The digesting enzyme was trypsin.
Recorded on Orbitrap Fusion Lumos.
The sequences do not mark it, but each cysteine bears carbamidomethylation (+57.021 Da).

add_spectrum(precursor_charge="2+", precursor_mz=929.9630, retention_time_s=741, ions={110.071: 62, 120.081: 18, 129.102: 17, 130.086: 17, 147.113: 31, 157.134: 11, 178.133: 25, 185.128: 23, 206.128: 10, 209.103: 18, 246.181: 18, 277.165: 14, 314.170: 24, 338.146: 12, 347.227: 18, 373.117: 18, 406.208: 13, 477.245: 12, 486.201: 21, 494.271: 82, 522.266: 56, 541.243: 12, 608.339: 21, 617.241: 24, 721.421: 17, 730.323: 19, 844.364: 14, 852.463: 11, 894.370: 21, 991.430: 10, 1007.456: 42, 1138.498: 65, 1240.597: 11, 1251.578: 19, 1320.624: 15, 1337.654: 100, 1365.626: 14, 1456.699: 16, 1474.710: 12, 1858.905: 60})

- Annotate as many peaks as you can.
  - 147.113: y1 +K
- 246.181: y2 +V
- 347.227: y3 +T
- 608.339: y5 +NF
- 721.421: y6 +L
- 852.463: y7 +M
- 1240.597: y10 +DCL
- 1337.654: y11 +P
- 1474.710: y12 +H
- 185.128: b2 +LA
- 314.170: b3 +E
- 522.266: b5 +AH
- 894.370: b8 +PDC
- 1007.456: b9 +L
- 1138.498: b10 +M
- 1251.578: b11 +L
- 1365.626: b12 +N
- 129.102: y1-H2O
- 130.086: y1-NH3
- 1320.624: y11-NH3
- 1456.699: y12-H2O
- 157.134: a2
- 494.271: a5
- 1858.905: precursor
- 209.103: int AH
- 338.146: int EAH
- 373.117: int PDC
- 486.201: int PDCL
- 617.241: int PDCLM
- 730.323: int PDCLML
- 110.071: imm(H)
- 120.081: imm(F)

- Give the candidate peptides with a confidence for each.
  LAEAHPDCLMLNFTVK, probability 99%